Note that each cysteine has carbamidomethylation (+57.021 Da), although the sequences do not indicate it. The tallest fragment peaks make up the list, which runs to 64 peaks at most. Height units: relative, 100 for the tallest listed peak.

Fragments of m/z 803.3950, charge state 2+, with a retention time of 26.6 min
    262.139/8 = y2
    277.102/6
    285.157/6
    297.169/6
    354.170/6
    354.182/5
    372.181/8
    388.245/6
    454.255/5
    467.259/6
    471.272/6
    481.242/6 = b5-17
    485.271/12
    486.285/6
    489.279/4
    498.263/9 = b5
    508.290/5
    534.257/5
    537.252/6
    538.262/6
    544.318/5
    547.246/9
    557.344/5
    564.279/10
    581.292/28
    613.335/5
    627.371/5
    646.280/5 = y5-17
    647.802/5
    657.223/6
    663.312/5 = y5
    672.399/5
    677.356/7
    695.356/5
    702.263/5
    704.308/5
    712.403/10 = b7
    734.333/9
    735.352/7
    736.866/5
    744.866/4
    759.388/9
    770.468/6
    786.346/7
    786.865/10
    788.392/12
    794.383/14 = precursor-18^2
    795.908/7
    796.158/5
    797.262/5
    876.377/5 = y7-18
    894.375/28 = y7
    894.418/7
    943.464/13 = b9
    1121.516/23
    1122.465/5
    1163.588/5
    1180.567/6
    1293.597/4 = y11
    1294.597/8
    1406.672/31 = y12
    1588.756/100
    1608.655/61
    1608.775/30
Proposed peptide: QAIGQTICAQCLDK (high)
Modifications: only the fixed ones; Chemical formula: C65H112N20O23S2; Calculated mass: 1604.7651 Da; Matched intensity: 20%; Bonds covered: 6 of 13; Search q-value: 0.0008; Protein match: TetR-family transcriptional regulator (CCNA_01864, A0A0H3C8D2); Residues the ladder does not order: Q1-A2, G4-Q5, T6-I7, C8-A9, Q10-L12, D13-K14

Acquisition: The biological source of the sample is Caulobacter vibrioides NA1000. Experimental condition: strain: NA1000; medium: PYE. Digestion: trypsin. The measurements were made on timsTOF Pro.